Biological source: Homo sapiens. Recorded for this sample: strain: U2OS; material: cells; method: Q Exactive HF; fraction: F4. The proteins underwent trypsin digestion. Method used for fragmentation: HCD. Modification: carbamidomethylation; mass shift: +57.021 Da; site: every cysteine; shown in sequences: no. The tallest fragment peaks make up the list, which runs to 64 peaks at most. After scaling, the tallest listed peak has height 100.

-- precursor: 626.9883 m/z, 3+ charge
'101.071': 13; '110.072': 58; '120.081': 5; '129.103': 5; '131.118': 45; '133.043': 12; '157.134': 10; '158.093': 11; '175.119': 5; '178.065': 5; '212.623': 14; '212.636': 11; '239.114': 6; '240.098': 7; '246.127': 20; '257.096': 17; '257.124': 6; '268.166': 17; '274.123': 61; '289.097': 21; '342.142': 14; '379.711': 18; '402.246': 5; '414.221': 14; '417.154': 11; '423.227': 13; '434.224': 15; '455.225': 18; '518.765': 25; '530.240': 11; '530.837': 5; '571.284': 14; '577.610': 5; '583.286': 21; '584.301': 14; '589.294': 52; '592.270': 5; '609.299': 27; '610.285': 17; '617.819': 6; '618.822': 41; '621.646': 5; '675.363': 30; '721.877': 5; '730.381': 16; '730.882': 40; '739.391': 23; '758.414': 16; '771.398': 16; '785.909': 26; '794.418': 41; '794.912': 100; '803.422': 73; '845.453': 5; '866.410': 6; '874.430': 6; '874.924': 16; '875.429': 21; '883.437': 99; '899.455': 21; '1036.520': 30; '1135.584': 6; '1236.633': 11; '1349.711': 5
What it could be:
* ICQQLTVHQSIHTGEK, probability 0.99
PTMs: only the fixed ones | Elemental formula: C79H131N25O26S | Monoisotopic mass: 1877.9418 Da | Precursor error: +0.7 ppm | From protein: Zinc finger protein 14 homolog (ZFP14, Q9HCL3) | Taxon: Homo sapiens | Precursor neutral mass: 1877.943 Da
Assigned peaks:
mz,ion
794.912,y14-17^2
883.437,y15^2
803.422,y14^2
274.123,b2
110.072,immonium H
589.294,b10-18^2
794.418,y14-18^2
618.822,y11^2
730.882,y13-17^2
675.363,y12^2
1036.520,y9
518.765,y9^2
739.391,y13^2
875.429,y15-17^2 iso1
899.455,y8
289.097,int CQ
246.127,a2
730.381,y13-18^2
771.398,y7
874.924,y15-17^2
434.224,y4
571.284,y5
101.071,immonium Q
133.043,immonium C(cam)
417.154,int CQQ
1236.633,y11
530.240,b4
257.124,int QQ
1135.584,y10
239.114,int HT
874.430,y15-18^2
1349.711,y12
129.103,y1-18